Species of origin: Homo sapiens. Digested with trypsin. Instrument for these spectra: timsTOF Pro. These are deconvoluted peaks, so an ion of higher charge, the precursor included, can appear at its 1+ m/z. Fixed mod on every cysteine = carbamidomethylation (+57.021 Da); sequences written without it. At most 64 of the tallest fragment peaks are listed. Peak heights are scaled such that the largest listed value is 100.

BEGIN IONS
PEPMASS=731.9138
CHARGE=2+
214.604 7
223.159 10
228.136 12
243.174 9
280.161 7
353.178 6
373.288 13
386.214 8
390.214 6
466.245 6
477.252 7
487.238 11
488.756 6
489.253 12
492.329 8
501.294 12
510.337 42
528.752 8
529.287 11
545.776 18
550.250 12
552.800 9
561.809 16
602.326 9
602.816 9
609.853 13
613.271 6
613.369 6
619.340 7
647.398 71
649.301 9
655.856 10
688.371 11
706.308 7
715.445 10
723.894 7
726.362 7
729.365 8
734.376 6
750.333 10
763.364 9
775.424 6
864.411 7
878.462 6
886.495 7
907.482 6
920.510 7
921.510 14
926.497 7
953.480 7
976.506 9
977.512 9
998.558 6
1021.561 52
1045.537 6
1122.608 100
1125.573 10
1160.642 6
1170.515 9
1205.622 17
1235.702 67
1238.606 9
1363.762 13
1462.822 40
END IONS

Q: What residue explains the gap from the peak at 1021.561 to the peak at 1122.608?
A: The two peaks differ by 101.047; this matches threonine (T), residue mass 101.048.

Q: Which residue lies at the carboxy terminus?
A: K, that is, lysine.

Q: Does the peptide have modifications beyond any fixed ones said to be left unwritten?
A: The answer is no.

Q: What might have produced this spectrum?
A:
* VQLTTCIHHIIK - very strong

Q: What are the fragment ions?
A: {"y3+": 373.288, "y4+": 510.337, "y5+": 647.398, "y7+": 920.510, "y8+": 1021.561, "y9+": 1122.608, "y9++": 561.809, "y10+": 1235.702, "y11+": 1363.762, "b2+": 228.136, "b8+": 953.480, "b8++": 477.252, "b9++": 545.776, "b10++": 602.326, "y2-NH3+": 243.174, "y4-H2O+": 492.329, "y9-H2O++": 552.800, "prec+": 1462.822, "IHHI internal": 501.294}

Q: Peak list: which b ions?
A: b2, b8, b9 and b10.